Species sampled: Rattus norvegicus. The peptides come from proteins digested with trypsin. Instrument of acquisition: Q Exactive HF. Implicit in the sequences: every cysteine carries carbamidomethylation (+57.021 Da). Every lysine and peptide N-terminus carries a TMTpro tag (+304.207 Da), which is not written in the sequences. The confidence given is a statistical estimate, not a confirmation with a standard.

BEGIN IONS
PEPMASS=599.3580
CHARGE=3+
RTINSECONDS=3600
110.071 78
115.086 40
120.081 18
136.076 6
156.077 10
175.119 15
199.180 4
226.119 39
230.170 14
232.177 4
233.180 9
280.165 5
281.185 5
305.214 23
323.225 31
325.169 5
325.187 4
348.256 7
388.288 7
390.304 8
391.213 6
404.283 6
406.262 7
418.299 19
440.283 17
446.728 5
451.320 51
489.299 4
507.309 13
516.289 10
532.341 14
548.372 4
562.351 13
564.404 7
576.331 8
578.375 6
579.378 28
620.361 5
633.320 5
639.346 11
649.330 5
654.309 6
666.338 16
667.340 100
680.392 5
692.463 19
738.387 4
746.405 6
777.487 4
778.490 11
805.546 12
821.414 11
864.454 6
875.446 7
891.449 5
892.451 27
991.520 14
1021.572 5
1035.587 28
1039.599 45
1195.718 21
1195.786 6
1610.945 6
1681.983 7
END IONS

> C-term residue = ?
K (lysine).

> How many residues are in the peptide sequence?
Peptide length = 10 residues.

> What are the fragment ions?
305.214  tag ion
325.187  internal PQV
406.262  b(1)
451.320  y(1)
489.299  b(2)-H2O
507.309  b(2)
562.351  y(2)-NH3
579.378  y(2)
639.346  a(3)
649.330  b(3)-H2O
667.340  b(3)
692.463  y(3)
805.546  y(4)
864.454  a(5)
892.451  b(5)
991.520  b(6)

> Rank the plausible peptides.
TTCPQVLIQK [99%]

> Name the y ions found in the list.
y1, y2, y3 and y4.

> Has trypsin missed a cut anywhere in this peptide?
No missed sites.

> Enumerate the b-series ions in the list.
b1, b2, b3, b5 and b6.